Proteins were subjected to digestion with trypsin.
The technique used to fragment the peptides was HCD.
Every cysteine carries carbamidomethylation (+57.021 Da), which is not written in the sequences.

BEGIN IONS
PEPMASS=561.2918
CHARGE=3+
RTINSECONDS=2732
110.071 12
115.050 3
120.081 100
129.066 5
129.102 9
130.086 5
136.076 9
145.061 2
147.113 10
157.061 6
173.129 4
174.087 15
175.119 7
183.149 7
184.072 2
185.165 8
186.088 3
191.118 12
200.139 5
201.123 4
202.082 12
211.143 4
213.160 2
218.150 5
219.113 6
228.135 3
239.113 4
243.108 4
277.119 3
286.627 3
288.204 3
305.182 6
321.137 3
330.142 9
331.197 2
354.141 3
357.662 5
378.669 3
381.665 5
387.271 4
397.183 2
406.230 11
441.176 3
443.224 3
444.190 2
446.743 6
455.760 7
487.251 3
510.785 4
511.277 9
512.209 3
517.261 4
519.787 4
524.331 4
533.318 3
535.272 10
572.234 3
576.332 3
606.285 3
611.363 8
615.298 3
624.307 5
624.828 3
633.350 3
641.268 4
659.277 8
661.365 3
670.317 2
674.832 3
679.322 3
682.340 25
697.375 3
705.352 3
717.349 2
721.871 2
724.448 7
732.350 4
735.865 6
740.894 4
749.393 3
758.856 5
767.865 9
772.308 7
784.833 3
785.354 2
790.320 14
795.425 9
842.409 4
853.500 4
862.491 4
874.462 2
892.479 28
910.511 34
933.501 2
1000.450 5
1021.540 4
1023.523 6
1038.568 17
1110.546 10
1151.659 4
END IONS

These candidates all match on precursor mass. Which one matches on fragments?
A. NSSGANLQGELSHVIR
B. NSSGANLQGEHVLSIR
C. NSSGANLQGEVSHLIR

Select A (NSSGANLQGELSHVIR).

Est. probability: 99%
Marked peaks: 110.071 H immonium, 174.087 a2, 175.119 y1, 184.072 b2-18, 202.082 b2, 243.108 int GAN, 288.204 y2, 330.142 int SGAN, 387.271 y3, 455.760 y8^2, 510.785 y9-18^2, 511.277 y9-17^2, 519.787 y9^2, 524.331 y4, 576.332 y10^2, 611.363 y5, 633.350 y11^2, 697.375 y13^2, 724.448 y6, 740.894 y14^2, 853.500 y7, 910.511 y8, 1021.540 y9-17, 1038.568 y9, 1151.659 y10
Probable second peptide in the scan: FADTHSMPLFETSAK (3+, m/z 561.27): 147.113 y1, 218.150 y2, 219.113 b2, 305.182 y3, 406.230 y4, 535.272 y5, 659.277 b6, 682.340 y6, 790.320 b7, 795.425 y7, 892.479 y8, 1000.450 b9, 1023.523 y9, 1110.546 y10